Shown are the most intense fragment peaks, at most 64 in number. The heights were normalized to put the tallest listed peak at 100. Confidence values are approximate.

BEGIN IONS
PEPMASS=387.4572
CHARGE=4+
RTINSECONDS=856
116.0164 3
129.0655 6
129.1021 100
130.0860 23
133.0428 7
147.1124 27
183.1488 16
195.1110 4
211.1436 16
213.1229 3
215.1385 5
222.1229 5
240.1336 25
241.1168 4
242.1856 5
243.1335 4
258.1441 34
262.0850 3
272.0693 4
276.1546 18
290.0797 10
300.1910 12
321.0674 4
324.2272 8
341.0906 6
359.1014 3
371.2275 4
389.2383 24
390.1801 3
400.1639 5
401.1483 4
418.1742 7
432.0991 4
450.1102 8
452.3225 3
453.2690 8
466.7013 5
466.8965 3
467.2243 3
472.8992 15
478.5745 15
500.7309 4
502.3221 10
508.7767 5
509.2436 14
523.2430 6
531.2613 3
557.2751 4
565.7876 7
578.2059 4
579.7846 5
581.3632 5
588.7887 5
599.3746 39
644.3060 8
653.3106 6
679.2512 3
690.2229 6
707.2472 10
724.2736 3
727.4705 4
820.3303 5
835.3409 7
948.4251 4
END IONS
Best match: LKEC[Carbamidomethyl]C[Carbamidomethyl]EKPLLEK (very likely, 90%)
Modifications: carbamidomethylation on C4 and carbamidomethylation on C5
Chemical formula: C66H115N17O21S2
Calculated mass: 1545.7895 Da
Matched intensity: 76%
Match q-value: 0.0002
Observed mass: 1545.800 Da
Residues the ladder does not order: C5-E6
Peak identities:
129.10 → y1-H2O
130.09 → y1-NH3
133.04 → immonium C(cam)
147.11 → y1
183.15 → internal PL-CO
211.14 → internal PL
215.14 → internal LE-CO
242.19 → b2
243.13 → internal LE
258.14 → y2-H2O
262.09 → internal EC[Carbamidomethyl]-CO
272.07 → internal EC[Carbamidomethyl]-H2O
276.15 → y2
290.08 → internal EC[Carbamidomethyl]
300.19 → y5²⁺
321.07 → internal C[Carbamidomethyl]C[Carbamidomethyl]
324.23 → internal PLL
371.23 → b3
389.24 → y3
400.16 → internal KEC[Carbamidomethyl]-H2O
418.17 → internal KEC[Carbamidomethyl]
432.10 → internal EC[Carbamidomethyl]C[Carbamidomethyl]-H2O
450.11 → internal EC[Carbamidomethyl]C[Carbamidomethyl]
452.32 → internal KPLL
453.27 → internal PLLE
478.57 → y11³⁺
502.32 → y4
508.78 → y8²⁺
523.24 → b8²⁺
531.26 → b4
578.21 → internal KEC[Carbamidomethyl]C[Carbamidomethyl]
579.78 → b9²⁺
581.36 → y5-H2O
588.79 → y9²⁺
599.37 → y5
644.31 → y10-H2O²⁺
653.31 → y10²⁺
727.47 → y6
820.33 → b6
948.43 → b7

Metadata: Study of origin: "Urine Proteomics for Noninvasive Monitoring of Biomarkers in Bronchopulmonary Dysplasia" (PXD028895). The biological material was derived from Homo sapiens. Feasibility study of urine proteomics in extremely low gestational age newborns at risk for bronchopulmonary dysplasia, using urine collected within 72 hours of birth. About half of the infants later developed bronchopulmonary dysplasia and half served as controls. Conditions of this sample: material: urine; time: within 72 hours of birth; extract: MStern Blotting tryptic digest. The digest was prepared with trypsin. The instrument was Q Exactive, and the fragmentation method was HCD.